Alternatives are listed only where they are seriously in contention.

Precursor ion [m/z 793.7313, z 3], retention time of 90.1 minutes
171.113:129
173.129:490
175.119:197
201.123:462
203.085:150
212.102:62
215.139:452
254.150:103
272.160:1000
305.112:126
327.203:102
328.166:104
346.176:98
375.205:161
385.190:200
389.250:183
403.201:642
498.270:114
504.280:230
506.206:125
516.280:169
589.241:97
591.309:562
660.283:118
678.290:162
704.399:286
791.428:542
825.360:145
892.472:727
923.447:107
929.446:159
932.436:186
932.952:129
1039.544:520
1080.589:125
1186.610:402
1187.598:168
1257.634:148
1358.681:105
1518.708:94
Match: SIAMIPTFC(cam)TAFFTSLSDLTR, 99%
Modifications: carbamidomethylation on C9
Chemical formula: C107H167N25O32S2
Calculated monoisotopic mass: 2378.1650 Da
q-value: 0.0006
Source protein: Protein Malvolio (PSYICH_LOCUS1651, A0A9P0CGS7)
Organism: Psylliodes chrysocephalus
Peak labels:
272.160  b3
892.472  y8
403.201  b4
591.309  y5
791.428  y7
1039.544  y9
173.129  a2
201.123  b2
215.139  int(LT)
1186.610  y10
704.399  y6
504.280  y4
385.190  b4-H2O
175.119  y1
932.436  y16++
389.250  y3
516.280  b5
678.290  int(PTFC(cam)TA)
375.205  a4
203.085  int(AM)
1257.634  y11
506.206  int(PTFC(cam))
498.270  b5-H2O
923.447  y16-H2O++
1358.681  y12
328.166  int(PTF-H2O)
254.150  b3-H2O
346.176  int(PTF)
1518.708  y13

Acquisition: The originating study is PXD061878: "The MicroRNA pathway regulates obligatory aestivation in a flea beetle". This one is from Psylliodes chrysocephalus. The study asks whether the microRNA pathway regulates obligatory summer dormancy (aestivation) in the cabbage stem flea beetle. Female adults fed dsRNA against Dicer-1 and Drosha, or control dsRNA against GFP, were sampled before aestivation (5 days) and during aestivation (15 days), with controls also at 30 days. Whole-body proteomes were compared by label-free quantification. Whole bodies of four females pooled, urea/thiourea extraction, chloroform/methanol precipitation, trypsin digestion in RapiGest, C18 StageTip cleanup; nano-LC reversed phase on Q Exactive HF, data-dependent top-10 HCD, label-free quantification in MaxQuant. Conditions of this sample: material: whole body, adult females (pool of 4). Proteolytic enzyme: trypsin. MS2 fragmentation method: HCD.